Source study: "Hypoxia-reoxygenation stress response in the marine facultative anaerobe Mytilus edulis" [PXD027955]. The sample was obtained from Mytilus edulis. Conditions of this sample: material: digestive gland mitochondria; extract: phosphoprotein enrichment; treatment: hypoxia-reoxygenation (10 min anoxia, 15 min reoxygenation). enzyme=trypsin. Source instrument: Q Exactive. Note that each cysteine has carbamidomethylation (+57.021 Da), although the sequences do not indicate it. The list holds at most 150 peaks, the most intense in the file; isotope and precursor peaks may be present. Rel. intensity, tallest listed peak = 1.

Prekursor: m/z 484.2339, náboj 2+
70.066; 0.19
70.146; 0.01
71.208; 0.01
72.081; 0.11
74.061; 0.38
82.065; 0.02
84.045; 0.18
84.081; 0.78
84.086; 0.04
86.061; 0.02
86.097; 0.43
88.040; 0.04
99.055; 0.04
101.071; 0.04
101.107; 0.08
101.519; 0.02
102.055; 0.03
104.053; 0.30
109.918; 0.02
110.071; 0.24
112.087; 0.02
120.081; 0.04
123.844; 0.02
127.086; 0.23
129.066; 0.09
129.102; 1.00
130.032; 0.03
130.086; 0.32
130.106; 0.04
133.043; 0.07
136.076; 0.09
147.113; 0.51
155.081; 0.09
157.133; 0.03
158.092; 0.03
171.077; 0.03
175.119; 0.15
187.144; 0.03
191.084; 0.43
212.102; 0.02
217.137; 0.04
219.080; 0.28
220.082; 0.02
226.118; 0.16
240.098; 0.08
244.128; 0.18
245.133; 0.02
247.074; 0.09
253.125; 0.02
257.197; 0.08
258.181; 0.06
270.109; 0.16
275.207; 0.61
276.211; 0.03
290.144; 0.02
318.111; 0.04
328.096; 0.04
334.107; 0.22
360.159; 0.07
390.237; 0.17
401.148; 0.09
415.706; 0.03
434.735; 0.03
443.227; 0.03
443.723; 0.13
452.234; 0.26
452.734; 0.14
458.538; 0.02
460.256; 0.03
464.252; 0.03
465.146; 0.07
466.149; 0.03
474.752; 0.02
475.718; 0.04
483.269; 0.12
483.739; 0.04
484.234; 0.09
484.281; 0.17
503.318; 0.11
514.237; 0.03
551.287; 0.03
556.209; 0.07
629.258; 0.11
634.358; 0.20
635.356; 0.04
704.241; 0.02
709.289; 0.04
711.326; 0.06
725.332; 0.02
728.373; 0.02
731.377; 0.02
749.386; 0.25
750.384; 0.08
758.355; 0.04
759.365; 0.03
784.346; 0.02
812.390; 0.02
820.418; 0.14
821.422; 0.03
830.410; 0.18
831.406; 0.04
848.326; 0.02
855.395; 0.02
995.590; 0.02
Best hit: M[Oxidation]ADMIDKK
Estimated confidence: 99%
Next best: nothing close
Modified residues: oxidation on M1 | Monoisotopic mass: 966.4514 Da | Precursor mass error: +1.9 ppm | Explained intensity: 64% | Backbone bonds with an ion: 7 of 7 | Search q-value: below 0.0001 | Source protein: PTGR3 (MEDL_757, A0A8S3PQQ4) | Residues: 593-600 | Organism: Mytilus edulis | Neutral mass: 966.453 Da | Order not fixed by the main ion series: none
Assignments: 84.08 = Imm-K-NH3; 86.10 = Imm-L/I; 88.04 = Imm-D; 101.11 = Imm-K; 104.05 = Imm-M; 129.10 = y1-H2O; 130.09 = y1-NH3; 130.11 = y1-H2O M+1; 147.11 = y1; 155.08 = b2-CH4SO; 191.08 = a2; 219.08 = b2; 220.08 = b2 M+1; 257.20 = y2-H2O; 258.18 = y2-NH3; 270.11 = b3-CH4SO; 275.21 = y2; 276.21 = y2 M+1; 318.11 = int(ADM); 334.11 = b3; 360.16 = int(DMI); 390.24 = y3; 401.15 = b4-CH4SO; 452.23 = precursor-CH4SO(2+); 452.73 = precursor-CH4SO(2+) M+1; 465.15 = b4; 466.15 = b4 M+1; 475.72 = precursor-NH3(2+); 484.23 = precursor(2+); 503.32 = y4; 629.26 = b6-CH4SO; 634.36 = y5; 635.36 = y5 M+1; 731.38 = y6-H2O; 749.39 = y6; 750.38 = y6 M+1; 820.42 = y7; 821.42 = y7 M+1